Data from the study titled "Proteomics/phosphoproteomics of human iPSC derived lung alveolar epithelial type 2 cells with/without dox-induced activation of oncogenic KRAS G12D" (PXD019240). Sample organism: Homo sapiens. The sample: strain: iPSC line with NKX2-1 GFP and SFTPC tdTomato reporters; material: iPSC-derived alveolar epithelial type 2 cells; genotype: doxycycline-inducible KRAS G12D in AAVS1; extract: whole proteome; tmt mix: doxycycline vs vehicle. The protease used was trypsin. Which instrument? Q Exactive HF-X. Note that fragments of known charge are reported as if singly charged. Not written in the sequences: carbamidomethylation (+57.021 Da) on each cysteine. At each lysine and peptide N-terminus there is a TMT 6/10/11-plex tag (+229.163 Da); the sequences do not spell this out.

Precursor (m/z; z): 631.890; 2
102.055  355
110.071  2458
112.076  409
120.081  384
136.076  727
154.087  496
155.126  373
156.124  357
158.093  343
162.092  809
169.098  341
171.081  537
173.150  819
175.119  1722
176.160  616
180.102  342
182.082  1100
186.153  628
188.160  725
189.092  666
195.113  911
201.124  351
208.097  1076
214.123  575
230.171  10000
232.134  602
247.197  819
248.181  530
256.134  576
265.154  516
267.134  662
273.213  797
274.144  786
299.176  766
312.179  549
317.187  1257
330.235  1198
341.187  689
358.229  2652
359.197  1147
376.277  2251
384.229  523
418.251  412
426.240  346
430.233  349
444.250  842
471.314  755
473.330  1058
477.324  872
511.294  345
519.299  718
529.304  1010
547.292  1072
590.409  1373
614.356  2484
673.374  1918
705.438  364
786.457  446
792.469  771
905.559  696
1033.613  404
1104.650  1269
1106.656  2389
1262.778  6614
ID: QLSDLTK (0.99)
Mods: only the fixed ones; Elemental formula: C50[13C]8H101N11[15N]2O17; Intensity explained: 43%; Cleavages seen: 6 of 6; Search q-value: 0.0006; Neutral mass: 1261.765 Da
Annotated peaks:
y1: 376.28
y2: 477.32
y3: 590.41
y4: 705.44
y5: 792.47
y6: 905.56
b1: 358.23
b2: 471.31
b4: 673.37
b5: 786.46
a1: 330.24
parent: 1262.78
cleaved tag: 230.17